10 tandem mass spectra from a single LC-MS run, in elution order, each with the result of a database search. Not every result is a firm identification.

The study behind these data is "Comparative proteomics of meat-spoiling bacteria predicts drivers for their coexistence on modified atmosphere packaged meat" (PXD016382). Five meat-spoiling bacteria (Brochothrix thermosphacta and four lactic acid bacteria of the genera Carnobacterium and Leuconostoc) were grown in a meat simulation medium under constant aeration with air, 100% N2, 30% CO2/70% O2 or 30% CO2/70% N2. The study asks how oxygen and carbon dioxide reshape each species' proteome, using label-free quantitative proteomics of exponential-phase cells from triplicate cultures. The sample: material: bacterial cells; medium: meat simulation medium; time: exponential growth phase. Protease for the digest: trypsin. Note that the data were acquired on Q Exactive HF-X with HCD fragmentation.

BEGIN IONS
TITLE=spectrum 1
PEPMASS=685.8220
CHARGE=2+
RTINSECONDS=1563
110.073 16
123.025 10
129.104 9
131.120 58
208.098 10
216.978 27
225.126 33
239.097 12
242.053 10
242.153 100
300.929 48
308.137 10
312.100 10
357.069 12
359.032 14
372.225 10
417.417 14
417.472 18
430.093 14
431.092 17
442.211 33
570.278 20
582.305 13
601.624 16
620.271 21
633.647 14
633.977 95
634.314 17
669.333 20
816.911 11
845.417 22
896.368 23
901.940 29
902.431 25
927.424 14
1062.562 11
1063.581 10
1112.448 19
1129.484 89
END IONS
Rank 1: IQSDEEVQHANT 85%
Theoretical neutral mass: 1369.6110 Da; Backbone bonds with an ion: 5 of 11; Precursor neutral mass: 1369.629 Da; Stretches of unproven order: I1-Q2, S3-D4, H9-T12
What each peak is: b2 (242.153), y10 (1129.484), b2-NH3 (225.126), y4 (442.211), y11-H2O^2 (620.271), y5 (570.278), y6 (669.333), y10-NH3 (1112.448), imm H (110.073), y8 (927.424)

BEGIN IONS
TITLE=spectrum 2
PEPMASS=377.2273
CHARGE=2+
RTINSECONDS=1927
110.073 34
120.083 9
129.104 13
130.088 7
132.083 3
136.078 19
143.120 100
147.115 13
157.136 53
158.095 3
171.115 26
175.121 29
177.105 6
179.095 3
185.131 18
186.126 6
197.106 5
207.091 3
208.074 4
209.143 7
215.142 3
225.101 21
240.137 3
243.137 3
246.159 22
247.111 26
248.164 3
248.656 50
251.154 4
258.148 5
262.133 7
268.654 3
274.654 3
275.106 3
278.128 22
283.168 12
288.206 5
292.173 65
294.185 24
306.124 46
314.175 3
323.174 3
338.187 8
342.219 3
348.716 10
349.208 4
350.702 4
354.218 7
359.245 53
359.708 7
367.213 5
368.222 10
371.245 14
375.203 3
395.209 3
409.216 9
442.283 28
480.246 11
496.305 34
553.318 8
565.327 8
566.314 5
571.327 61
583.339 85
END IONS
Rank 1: none found
Precursor neutral mass: 752.440 Da

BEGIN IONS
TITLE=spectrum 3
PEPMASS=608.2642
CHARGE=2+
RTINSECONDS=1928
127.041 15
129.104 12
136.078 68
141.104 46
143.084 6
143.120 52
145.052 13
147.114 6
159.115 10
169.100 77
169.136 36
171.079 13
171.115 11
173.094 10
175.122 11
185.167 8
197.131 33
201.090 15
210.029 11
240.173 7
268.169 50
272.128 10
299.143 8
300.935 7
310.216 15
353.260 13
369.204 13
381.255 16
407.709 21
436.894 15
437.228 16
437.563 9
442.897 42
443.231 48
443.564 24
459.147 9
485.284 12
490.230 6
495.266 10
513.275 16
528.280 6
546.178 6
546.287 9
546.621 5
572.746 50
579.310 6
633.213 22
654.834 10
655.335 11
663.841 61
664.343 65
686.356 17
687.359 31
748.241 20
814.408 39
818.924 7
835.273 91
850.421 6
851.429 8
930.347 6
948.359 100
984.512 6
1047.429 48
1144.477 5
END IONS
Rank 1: unidentified
Precursor neutral mass: 1214.514 Da

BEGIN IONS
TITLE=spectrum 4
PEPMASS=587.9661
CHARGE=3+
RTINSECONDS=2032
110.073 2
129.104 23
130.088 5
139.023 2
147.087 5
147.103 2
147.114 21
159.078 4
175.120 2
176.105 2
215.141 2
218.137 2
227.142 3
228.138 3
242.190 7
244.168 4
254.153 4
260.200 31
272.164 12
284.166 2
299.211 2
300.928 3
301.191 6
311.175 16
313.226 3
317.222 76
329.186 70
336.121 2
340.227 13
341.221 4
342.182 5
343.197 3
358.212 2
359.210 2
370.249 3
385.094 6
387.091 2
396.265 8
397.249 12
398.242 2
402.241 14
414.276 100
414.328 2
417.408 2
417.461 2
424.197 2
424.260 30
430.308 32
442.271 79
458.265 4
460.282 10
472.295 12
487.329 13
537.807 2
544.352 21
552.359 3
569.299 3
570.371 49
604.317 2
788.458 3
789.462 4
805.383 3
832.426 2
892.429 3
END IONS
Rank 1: unidentified
Precursor neutral mass: 1760.876 Da

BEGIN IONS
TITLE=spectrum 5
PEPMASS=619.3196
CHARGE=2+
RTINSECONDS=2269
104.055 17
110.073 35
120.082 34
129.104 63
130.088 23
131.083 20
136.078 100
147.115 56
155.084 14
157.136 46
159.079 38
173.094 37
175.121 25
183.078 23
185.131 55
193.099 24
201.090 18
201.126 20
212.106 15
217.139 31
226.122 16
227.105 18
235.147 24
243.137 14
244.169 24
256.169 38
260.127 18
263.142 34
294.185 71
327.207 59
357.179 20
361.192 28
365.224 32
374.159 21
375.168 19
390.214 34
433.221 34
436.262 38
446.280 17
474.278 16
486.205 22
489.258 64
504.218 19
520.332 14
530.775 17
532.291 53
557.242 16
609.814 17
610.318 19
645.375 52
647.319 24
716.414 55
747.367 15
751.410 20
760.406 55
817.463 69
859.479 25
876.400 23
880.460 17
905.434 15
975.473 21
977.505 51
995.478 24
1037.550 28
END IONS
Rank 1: no peptide assigned
Precursor neutral mass: 1236.625 Da

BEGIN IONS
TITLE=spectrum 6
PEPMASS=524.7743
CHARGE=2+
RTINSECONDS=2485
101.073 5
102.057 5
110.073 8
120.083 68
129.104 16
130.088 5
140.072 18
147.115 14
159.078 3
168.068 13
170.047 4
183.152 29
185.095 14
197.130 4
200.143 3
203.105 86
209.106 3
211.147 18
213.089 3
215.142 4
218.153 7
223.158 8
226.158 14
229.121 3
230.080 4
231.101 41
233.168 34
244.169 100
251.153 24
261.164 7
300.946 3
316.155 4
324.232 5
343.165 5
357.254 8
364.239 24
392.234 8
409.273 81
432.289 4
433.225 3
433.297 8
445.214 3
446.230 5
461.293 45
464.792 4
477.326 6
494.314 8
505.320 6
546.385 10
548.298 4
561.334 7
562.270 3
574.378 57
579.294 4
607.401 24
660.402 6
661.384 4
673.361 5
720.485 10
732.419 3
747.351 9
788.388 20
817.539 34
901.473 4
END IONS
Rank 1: no peptide assigned
Precursor neutral mass: 1047.534 Da

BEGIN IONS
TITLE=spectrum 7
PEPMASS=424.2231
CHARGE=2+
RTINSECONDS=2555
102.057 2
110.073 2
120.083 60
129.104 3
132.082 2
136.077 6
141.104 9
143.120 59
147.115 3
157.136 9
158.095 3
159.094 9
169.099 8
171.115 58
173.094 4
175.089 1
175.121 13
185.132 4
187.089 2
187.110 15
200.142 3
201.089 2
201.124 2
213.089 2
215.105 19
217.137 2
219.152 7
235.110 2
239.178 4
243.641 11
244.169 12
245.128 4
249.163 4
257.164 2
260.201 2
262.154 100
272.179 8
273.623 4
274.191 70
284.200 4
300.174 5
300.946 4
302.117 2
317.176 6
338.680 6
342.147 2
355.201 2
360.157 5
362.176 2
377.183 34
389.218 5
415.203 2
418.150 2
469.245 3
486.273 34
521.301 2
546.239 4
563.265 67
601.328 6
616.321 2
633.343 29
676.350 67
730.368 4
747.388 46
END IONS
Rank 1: VDFPDVR 85%
Theoretical neutral mass: 846.4236 Da; Backbone bonds with an ion: 5 of 6; Precursor neutral mass: 846.432 Da; Stretches of unproven order: V1-D2
What each peak is: y2 (274.191), imm F (120.083), y4 (486.273), y5 (633.343), b2 (215.105), a2 (187.110), y1 (175.121), y4^2 (243.641), y5^2 (317.176), y3 (389.218), internal-DFP (360.157), y6-H2O (730.368), y1-NH3 (158.095), y4-NH3 (469.245), b3 (362.176), y2-NH3 (257.164), y5-NH3 (616.321)

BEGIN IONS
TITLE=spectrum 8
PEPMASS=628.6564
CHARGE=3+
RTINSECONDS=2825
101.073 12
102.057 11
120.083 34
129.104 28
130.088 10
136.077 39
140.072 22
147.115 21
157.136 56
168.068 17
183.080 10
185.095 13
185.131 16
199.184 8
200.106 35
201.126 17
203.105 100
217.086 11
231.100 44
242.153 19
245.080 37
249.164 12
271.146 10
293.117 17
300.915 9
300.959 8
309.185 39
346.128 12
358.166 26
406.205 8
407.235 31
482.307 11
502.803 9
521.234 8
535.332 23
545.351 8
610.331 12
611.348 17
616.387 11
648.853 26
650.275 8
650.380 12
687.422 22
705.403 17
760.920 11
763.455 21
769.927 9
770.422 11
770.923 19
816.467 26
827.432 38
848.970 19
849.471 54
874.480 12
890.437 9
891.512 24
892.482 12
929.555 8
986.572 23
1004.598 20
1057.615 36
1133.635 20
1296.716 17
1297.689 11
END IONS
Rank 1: TEDELYEIQLDKPYK 99%
Theoretical neutral mass: 1882.9200 Da; Backbone bonds with an ion: 10 of 14; Precursor neutral mass: 1882.947 Da; Stretches of unproven order: T1-E2, Q9-D11, P13-Y14
What each peak is: a2 (203.105), b2 (231.100), imm Y (136.077), y13^2 (827.432), y3 (407.235), y1-H2O (129.104), y10^2 (648.853), internal-DEL (358.166), y7 (891.512), y4 (535.332), y8-H2O (986.572), y1 (147.115), y8 (1004.598), y9 (1133.635), y11^2 (705.403), y7-NH3 (874.480), imm Q (101.073), b3 (346.128), y12-H2O^2 (760.920), imm E (102.057), y1-NH3 (130.088), y8^2 (502.803), internal-DELY (521.234), internal-ELY (406.205)

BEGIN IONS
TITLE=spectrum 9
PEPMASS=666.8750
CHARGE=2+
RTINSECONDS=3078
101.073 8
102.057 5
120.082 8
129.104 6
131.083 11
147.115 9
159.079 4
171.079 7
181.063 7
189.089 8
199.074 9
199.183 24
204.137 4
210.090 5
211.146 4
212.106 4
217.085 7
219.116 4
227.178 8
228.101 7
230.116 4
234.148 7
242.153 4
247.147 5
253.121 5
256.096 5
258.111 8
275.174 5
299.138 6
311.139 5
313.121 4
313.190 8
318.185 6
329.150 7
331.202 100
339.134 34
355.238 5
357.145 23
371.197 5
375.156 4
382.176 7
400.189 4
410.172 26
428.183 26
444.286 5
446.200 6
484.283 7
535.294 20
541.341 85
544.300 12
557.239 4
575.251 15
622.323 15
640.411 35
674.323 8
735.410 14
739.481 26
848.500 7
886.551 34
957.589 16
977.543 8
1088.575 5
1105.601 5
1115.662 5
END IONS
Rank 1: unidentified
Precursor neutral mass: 1331.735 Da

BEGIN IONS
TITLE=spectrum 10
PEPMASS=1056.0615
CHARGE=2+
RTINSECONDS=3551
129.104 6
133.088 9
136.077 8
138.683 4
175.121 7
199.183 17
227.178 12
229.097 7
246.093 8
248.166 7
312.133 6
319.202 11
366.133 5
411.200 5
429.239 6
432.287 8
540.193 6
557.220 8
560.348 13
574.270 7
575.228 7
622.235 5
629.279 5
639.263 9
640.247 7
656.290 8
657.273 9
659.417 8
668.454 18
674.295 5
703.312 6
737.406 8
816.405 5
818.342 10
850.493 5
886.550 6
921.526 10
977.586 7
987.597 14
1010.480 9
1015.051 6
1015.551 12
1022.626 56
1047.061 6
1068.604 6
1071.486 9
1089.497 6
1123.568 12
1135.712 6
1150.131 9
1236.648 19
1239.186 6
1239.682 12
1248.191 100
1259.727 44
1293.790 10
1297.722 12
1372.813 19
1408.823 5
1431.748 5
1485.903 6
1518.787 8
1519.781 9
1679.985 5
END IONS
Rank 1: not identified
Precursor neutral mass: 2110.108 Da